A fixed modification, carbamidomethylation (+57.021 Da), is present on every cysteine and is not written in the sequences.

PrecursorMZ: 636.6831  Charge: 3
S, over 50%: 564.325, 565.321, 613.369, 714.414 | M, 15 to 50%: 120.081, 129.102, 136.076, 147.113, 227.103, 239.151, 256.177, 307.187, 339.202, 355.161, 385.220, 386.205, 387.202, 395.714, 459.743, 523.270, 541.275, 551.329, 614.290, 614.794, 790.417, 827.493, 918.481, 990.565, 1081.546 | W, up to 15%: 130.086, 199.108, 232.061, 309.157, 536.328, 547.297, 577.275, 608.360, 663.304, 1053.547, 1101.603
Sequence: VRPPNPEQYLTPLQQK 99%
PTMs: none
Elemental formula: C86H138N24O25
Error: +0.5 ppm
Explained intensity: 81%
Protein: Syntabulin (SYBU, Q9NX95)
Protein positions: 259-274
Species: Homo sapiens
Explained peaks: b2-NH3++ (120.081), y1-H2O (129.102), y1-NH3 (130.086), Imm-Y (136.076), y1 (147.113), TP internal (199.108), PE internal (227.103), b2-NH3 (239.151), b2 (256.177), y5++ (307.187), PPN internal (309.157), PLQ internal (339.202), PEQ internal (355.161), y3-H2O (385.220), y3-NH3 (386.205), b7-NH3++ (387.202), b7++ (395.714), b8++ (459.743), a5 (536.328), b9++ (541.275), b5-NH3 (547.297), b5 (564.325), y5 (613.369), y6 (714.414), b7 (790.417), y7 (827.493), b8 (918.481), y8 (990.565), a9 (1053.547), b9 (1081.546), y9-NH3 (1101.603)

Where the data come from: The sample was taken from Homo sapiens. Fragmentation: HCD.